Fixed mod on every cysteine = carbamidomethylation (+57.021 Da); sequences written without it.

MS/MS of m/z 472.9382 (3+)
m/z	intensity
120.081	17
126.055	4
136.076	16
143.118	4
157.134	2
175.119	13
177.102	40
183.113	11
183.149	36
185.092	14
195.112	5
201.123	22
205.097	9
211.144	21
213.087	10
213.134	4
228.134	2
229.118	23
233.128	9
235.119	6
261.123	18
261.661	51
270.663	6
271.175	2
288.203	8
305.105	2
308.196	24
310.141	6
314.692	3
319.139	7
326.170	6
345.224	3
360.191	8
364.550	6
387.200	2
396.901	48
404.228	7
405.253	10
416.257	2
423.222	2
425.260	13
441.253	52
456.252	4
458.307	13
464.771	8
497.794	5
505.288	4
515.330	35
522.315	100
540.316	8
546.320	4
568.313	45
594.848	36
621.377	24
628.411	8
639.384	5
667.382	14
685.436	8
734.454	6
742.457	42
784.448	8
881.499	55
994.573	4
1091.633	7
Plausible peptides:
#1 IDPPLPYVPHIR [99%]
Monoisotopic mass: 1415.7925 Da; Intensity explained: 73%; Bonds covered: 10 of 11; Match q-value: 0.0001; Observed mass: 1415.793 Da; Order not fixed by the main ion series: I1-D2
Interpreted peaks:
120.081	17	?
126.055	4	?
136.076	16	Imm-Y
143.118	4	?
157.134	2	?
175.119	13	y1
177.102	40	?
183.113	11	?
183.149	36	internal-PL-CO
185.092	14	internal-DP-CO
195.112	5	internal-PP
201.123	22	a2
205.097	9	?
211.144	21	internal-PL
213.087	10	internal-DP
213.134	4	y3++
228.134	2	?
229.118	23	b2
233.128	9	internal-PY-CO
235.119	6	internal-PH
261.123	18	internal-PY
261.661	51	y4++
270.663	6	?
271.175	2	y2-NH3
288.203	8	y2
305.105	2	?
308.196	24	internal-PPL
310.141	6	internal-DPP
314.692	3	?
319.139	7	?
326.170	6	b3
345.224	3	?
360.191	8	internal-PYV
364.550	6	y9+++
387.200	2	?
396.901	48	y10+++
404.228	7	?
405.253	10	?
416.257	2	?
423.222	2	b4
425.260	13	y3
441.253	52	y7++
456.252	4	?
458.307	13	?
464.771	8	?
497.794	5	y8++
505.288	4	y4-NH3
515.330	35	?
522.315	100	y4
540.316	8	?
546.320	4	y9++
568.313	45	internal-PPLPY
594.848	36	y10++
621.377	24	y5
628.411	8	?
639.384	5	?
667.382	14	internal-PPLPYV
685.436	8	?
734.454	6	?
742.457	42	?
784.448	8	y6
881.499	55	y7
994.573	4	y8
1091.633	7	y9

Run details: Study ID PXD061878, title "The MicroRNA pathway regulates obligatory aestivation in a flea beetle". In terms of species, the sample is from Psylliodes chrysocephalus. Sample details: material: whole body, adult females (pool of 4). The protease here was trypsin. Recorded with HCD fragmentation (instrument: Q Exactive).